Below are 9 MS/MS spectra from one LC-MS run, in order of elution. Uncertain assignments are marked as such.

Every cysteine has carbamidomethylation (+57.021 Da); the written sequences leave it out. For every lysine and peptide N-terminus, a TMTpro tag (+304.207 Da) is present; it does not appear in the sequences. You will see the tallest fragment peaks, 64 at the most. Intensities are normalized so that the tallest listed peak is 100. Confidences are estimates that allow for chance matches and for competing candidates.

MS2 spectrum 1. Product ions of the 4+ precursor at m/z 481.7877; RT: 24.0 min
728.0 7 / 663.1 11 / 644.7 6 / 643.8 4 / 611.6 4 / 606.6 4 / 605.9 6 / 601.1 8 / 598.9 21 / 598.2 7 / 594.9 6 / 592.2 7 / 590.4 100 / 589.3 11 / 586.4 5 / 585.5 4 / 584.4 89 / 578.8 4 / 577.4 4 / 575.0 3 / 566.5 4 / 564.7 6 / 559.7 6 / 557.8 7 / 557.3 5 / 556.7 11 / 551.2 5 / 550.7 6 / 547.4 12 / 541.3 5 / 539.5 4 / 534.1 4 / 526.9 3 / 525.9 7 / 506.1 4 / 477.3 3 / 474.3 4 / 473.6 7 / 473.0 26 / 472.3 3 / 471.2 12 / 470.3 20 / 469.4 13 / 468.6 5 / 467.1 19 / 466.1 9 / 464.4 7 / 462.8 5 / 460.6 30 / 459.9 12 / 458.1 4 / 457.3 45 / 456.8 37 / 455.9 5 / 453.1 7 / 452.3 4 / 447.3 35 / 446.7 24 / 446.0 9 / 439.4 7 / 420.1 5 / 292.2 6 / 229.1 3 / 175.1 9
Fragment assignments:
m/z 447.3: b5-H2O++ or y5-H2O++
m/z 456.8: y5++ or b5++
m/z 457.3: y9+++
m/z 598.9: b8++
Peptide: YSRSLTIAEFK picked at isotope +1
Match probability: 40%
Also possible: none

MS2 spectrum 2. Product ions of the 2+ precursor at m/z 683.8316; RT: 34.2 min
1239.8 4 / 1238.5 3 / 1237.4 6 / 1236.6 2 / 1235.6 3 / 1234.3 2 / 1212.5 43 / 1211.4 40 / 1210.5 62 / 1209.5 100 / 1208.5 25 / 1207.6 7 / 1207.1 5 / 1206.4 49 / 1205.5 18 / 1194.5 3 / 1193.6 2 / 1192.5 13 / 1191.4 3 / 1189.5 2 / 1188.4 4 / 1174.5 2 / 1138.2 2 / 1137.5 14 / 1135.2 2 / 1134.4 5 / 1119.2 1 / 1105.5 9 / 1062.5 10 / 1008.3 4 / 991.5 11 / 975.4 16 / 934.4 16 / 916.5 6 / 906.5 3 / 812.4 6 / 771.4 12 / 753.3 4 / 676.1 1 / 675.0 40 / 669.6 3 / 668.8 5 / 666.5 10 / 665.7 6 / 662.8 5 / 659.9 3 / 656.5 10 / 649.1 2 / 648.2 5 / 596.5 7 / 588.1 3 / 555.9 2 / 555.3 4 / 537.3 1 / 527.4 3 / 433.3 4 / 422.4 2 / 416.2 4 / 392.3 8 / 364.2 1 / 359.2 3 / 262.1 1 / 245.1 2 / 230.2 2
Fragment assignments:
m/z 262.1: y2+
m/z 359.2: y3-NH3+
m/z 364.2: a1+
m/z 392.3: b1+
m/z 416.2: y4-NH3+
m/z 433.3: y4+
m/z 527.4: a2+
m/z 537.3: b2-H2O+
m/z 555.3: b2+
m/z 656.5: a3+
m/z 675.0: prec-H2O++
m/z 753.3: b4-H2O+
m/z 771.4: b4+
m/z 812.4: y7+
m/z 906.5: a5+
m/z 916.5: b5-H2O+
m/z 934.4: b5+
m/z 975.4: y8+
m/z 991.5: b6+
m/z 1105.5: b7+
m/z 1174.5: b8-H2O+
m/z 1192.5: b8+
m/z 1193.6: b8+ iso1
Peptide: SYESYGNSR
Match probability: 99%
Also possible: none

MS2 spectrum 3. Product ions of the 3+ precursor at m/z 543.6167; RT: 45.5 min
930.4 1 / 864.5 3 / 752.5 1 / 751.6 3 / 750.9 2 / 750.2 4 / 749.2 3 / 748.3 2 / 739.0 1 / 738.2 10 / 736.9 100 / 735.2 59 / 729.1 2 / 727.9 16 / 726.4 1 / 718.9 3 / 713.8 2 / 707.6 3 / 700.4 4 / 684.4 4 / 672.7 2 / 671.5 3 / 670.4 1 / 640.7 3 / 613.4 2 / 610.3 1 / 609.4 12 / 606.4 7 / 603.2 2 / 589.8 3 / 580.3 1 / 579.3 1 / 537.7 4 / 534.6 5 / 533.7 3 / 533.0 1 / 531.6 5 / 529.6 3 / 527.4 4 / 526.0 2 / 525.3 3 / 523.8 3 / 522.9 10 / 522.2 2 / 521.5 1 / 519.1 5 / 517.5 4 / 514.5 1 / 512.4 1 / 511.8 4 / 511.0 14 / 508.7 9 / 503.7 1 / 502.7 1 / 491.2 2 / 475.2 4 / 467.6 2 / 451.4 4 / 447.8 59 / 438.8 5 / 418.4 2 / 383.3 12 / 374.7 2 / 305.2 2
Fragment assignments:
m/z 383.3: y6++
m/z 418.4: b1+
m/z 447.8: y7++
m/z 475.2: b2+
m/z 511.0: b6++
m/z 609.4: y5+
m/z 610.3: y5+ iso1
m/z 640.7: b8++
m/z 684.4: b9++
m/z 727.9: b10++
m/z 735.2: b4+
m/z 864.5: b5+
Peptide: LGMEERPYSSR
Match probability: 99%
Also possible: none

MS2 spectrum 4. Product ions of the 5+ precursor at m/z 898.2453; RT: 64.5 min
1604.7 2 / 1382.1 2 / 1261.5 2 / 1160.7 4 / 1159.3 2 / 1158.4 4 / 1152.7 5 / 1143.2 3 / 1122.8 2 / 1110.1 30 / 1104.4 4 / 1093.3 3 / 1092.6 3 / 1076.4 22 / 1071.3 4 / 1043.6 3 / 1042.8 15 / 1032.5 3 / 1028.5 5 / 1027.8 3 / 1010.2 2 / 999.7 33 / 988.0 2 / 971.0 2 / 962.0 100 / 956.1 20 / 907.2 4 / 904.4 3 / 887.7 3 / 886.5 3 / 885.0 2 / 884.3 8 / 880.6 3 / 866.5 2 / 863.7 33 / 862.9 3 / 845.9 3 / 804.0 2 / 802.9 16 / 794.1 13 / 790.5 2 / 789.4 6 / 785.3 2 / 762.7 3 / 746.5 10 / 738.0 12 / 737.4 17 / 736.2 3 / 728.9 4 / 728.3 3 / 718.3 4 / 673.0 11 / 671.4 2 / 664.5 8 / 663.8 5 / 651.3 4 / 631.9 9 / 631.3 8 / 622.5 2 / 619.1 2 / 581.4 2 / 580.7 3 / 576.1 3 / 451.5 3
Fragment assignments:
m/z 451.5: y1+
m/z 619.1: b3+
m/z 631.3: b9++
m/z 651.3: y3+
m/z 718.3: b4+
m/z 746.5: b11++
m/z 789.4: b5+
m/z 790.5: b5+ iso1
m/z 802.9: b12++
m/z 863.7: y10++
m/z 886.5: b6-H2O+
m/z 904.4: b6+
m/z 907.2: y11++
m/z 956.1: y21-H2O+++ or y21-NH3+++
m/z 962.0: y21+++
m/z 999.7: y22+++
m/z 1032.5: b7+
m/z 1042.8: y23+++
m/z 1076.4: y24+++
m/z 1092.6: y14++
m/z 1110.1: y25+++
m/z 1143.2: y15++
m/z 1160.7: b8+
m/z 1261.5: b9+
Peptide: QADVADQQTTELPAEN(deam)GETENQSPASEEEKEAK
Match probability: 90%
Also possible: QADVADQQTTELPAENGETEN(deam)QSPASEEEKEAK 10%
The doubt is over which residue is modified.

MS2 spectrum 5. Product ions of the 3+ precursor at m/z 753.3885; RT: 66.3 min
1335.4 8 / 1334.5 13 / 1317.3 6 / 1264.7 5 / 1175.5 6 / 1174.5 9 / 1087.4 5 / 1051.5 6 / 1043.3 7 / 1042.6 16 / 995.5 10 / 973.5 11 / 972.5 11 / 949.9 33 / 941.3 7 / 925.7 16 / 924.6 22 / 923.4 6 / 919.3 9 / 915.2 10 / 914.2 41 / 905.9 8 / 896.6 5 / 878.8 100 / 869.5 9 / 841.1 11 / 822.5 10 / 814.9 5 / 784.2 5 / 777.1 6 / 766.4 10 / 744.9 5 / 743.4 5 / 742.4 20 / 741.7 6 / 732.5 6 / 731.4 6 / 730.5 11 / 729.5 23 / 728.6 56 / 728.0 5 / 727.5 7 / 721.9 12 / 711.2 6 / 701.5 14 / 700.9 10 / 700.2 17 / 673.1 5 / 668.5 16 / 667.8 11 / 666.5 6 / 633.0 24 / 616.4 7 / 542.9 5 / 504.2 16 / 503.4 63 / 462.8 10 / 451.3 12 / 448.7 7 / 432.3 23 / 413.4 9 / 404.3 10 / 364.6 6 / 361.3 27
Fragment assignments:
m/z 361.3: y3+
m/z 404.3: b1+
m/z 413.4: b5++
m/z 432.3: y4+
m/z 503.4: b2+ or y5+
m/z 616.4: y6+
m/z 667.8: y13++
m/z 700.9: b11++
m/z 728.6: b4+
m/z 729.5: b4+ iso1
m/z 730.5: y7+
m/z 731.4: y7+ iso1
m/z 869.5: b14-H2O++ or y17-H2O++
m/z 878.8: b14++ or y17++
m/z 914.2: b15++
m/z 924.6: b6+
m/z 925.7: b6+ iso1
m/z 949.9: b16++
m/z 972.5: y10+
m/z 1042.6: b18++
m/z 1087.4: y11+
m/z 1174.5: y12+
m/z 1175.5: y12+ iso1
Peptide: VVPQPVCSN(deam)GGQNLAAGER
Match probability: 95%
Also possible: none

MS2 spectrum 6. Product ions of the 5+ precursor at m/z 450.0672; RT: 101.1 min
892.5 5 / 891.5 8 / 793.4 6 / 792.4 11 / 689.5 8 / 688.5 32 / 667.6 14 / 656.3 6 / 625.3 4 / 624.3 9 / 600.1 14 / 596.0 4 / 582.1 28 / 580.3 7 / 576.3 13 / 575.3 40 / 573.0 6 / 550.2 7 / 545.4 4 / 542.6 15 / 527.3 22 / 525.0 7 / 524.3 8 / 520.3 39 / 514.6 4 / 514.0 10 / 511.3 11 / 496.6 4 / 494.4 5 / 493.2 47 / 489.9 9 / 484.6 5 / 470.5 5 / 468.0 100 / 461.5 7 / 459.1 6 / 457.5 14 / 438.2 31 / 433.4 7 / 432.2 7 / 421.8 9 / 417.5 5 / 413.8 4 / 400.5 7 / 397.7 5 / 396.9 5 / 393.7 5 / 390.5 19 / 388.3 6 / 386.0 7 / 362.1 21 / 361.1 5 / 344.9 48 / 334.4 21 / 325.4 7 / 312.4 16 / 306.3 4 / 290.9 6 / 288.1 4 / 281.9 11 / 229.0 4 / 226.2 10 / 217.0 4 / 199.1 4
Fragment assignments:
m/z 226.2: y1++
m/z 334.4: y3++ or a1+
m/z 344.9: b4++
m/z 362.1: b1+
m/z 421.8: b6++
m/z 457.5: b7++
m/z 468.0: y6++
m/z 493.2: b8++
m/z 542.6: b9++
m/z 575.3: b3+
m/z 576.3: b3+ iso1
m/z 580.3: y2+
m/z 582.1: y8++
m/z 600.1: b10++
m/z 688.5: b4+
m/z 689.5: b4+ iso1
Peptide: GVNLPGAAVDLPAVSEK picked at isotope +1
Match probability: 99%
Also possible: none

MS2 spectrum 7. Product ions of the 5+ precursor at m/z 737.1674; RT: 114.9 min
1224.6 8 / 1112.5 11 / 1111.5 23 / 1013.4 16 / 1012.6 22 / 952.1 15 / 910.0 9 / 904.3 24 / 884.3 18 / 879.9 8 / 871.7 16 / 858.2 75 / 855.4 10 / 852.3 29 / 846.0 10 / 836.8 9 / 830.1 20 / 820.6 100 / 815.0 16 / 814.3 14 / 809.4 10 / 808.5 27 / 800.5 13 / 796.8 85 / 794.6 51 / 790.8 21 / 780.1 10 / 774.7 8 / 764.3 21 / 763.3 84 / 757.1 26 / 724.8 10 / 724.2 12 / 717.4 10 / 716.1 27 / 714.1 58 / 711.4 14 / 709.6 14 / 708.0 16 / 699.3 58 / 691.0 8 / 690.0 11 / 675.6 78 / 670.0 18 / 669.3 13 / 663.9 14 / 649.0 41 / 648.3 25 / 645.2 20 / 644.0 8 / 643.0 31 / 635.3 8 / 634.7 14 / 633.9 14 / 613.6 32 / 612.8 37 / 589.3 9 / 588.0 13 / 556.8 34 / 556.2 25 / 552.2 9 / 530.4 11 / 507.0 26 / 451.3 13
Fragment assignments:
m/z 643.0: y12++ or y15+++
m/z 675.6: y16+++
m/z 714.1: y17+++
m/z 716.1: y7+
m/z 796.8: y19+++
m/z 808.5: b4+
m/z 809.4: b4+ iso1
m/z 858.2: y21+++
m/z 1012.6: b6+ or y16++
m/z 1111.5: b7+
m/z 1112.5: b7+ iso1
m/z 1224.6: b8+
Peptide: VCEDFGVIATFDPKPIPGNWNGAGCHTN
Match probability: 90%
Also possible: none

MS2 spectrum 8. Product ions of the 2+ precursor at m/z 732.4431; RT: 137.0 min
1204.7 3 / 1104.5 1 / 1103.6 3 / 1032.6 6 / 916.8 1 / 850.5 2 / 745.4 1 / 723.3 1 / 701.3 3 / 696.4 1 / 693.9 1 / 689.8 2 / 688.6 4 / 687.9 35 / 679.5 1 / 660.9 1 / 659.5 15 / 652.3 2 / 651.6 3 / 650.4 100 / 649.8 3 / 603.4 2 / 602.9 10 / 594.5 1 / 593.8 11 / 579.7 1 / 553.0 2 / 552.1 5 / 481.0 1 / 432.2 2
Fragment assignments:
m/z 432.2: y5+
m/z 652.3: b3+
m/z 1032.6: b7+
m/z 1103.6: b8+
m/z 1104.5: b8+ iso1
m/z 1204.7: b9+
Peptide: IAYPLGLATLGA
Match probability: 90%
Also possible: none

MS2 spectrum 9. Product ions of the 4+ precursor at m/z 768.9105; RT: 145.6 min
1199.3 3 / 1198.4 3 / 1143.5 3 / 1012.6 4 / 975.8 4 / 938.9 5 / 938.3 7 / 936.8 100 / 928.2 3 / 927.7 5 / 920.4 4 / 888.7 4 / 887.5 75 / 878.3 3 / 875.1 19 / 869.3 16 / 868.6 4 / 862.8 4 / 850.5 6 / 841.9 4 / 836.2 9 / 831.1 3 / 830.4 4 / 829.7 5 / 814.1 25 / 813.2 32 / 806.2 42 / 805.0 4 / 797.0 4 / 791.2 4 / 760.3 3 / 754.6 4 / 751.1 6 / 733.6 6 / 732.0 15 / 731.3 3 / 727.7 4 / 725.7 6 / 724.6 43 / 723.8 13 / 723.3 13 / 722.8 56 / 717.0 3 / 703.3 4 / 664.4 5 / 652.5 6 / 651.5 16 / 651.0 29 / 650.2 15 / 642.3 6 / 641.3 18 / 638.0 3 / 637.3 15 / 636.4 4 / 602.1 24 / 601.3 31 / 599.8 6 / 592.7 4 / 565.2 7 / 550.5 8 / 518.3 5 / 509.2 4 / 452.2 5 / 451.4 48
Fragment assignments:
m/z 451.4: y1+
m/z 452.2: y1+ iso1
m/z 550.5: y2+
m/z 601.3: y8++
m/z 637.3: y3+
m/z 651.0: y9++
m/z 722.8: b10-H2O++
m/z 724.6: y10++
m/z 732.0: b10++
m/z 733.6: y4-NH3+
m/z 806.2: y11++
m/z 813.2: b11++
m/z 936.8: y5+ or b13++
m/z 938.3: y13++
Peptide: ASTDLQDYTYYFVPAPWLSVK
Match probability: 99%
Also possible: none

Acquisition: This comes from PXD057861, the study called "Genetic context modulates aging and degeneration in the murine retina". Species sampled: Mus musculus. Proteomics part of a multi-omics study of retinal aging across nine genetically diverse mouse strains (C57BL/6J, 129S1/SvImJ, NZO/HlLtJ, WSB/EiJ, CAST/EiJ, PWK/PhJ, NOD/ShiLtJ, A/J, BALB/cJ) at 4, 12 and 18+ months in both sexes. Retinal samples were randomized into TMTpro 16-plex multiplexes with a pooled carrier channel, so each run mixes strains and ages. Sample details: material: retina; mixed conditions: nine mouse strains at 4, 12 and 18 months, both sexes, plus pooled carrier channel. The enzyme used for digestion was trypsin. Recorded with CID fragmentation (instrument: Orbitrap Eclipse). Expect fragment mass errors of up to 0.5 m/z.